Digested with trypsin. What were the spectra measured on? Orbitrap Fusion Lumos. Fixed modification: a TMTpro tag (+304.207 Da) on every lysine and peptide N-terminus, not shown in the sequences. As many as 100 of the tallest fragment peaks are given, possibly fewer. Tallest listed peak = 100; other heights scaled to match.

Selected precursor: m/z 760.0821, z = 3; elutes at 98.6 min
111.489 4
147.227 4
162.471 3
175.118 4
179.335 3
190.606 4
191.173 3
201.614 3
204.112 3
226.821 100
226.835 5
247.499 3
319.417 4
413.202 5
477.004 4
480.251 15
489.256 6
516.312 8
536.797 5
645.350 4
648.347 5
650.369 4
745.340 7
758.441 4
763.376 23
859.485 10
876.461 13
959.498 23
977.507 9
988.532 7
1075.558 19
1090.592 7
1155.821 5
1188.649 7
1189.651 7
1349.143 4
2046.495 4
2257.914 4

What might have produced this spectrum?
IDDDLTLLSETLEEVLR 0.99

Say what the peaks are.
959.498 = b(6)-H2O, 763.376 = b(4), 1075.558 = y(9), 876.461 = b(5), 859.485 = y(7), 977.507 = b(6), 516.312 = y(4), 1189.651 = y(10) isotope, 1090.592 = b(7), 988.532 = y(8), 1188.649 = y(10), 648.347 = b(3), 175.118 = y(1), 758.441 = y(6), 645.350 = y(5)

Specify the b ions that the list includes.
b3, b4, b5, b6 and b7.